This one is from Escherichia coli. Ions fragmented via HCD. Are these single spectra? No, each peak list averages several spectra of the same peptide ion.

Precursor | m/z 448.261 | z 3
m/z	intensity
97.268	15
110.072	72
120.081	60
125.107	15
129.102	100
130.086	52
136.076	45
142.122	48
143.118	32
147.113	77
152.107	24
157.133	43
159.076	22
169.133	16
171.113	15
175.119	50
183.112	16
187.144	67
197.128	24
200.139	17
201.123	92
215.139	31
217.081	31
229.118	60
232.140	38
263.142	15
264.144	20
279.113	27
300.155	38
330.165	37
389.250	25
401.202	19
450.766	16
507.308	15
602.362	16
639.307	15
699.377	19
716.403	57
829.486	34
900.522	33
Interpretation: LTDLAINNVNKK
Confidence in the match: 0.99
Modified residues: none
Bonds covered: 8 of 11
Explained peaks: y1-H2O (129.102) | y1-NH3 (130.086) | y1 (147.113) | a2 (187.144) | b2-H2O (197.128) | b2 (215.139) | int(DLA) (300.155) | b3 (330.165) | y3 (389.250) | int(TDLA) (401.202) | y8 2+ (450.766) | y9 2+ (507.308) | y5 (602.362) | y6-NH3 (699.377) | y6 (716.403) | y7 (829.486) | y8 (900.522)